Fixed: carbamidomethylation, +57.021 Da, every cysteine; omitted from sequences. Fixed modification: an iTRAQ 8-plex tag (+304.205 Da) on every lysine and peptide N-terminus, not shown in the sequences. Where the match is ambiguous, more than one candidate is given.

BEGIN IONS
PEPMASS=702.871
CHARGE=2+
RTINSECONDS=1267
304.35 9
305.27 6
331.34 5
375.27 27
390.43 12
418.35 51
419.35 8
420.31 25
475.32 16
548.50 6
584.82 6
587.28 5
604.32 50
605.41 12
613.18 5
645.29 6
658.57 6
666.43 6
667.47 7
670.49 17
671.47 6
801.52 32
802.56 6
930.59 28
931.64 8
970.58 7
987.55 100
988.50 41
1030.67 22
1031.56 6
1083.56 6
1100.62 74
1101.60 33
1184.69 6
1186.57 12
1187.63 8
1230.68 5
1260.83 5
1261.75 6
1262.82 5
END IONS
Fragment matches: 375.27 is y3, 390.43 is a1, 418.35 is b1, 419.35 is b1 M+1, 475.32 is b2, 587.28 is y5-NH3, 604.32 is y5, 605.41 is y5 M+1, 658.57 is a4, 801.52 is b5, 802.56 is b5 M+1, 930.59 is y8, 931.64 is y8 M+1, 970.58 is y9-NH3, 987.55 is y9, 988.50 is y9 M+1, 1030.67 is b7, 1031.56 is b7 M+1, 1230.68 is b9
Top candidate: LGPNDNDTVR, probability 0.99
Calculated monoisotopic mass: 1403.7312 Da
Share of listed intensity explained: 63%
From protein: HECT-type E3 ubiquitin transferase (Smurf2, A0A8I5ZUV2)
Residues: 345-354
Observed mass: 1403.727 Da

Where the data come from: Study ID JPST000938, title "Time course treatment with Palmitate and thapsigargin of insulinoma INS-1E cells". The sample was obtained from Rattus rattus. Recorded for this sample: material: INS-1E insulinoma cells; strain: INS-1E. Peptides were generated by digestion with trypsin. MS instrument: LTQ Orbitrap Velos | fragmentation: CID. The fragment scans are low resolution (about ±0.5 m/z).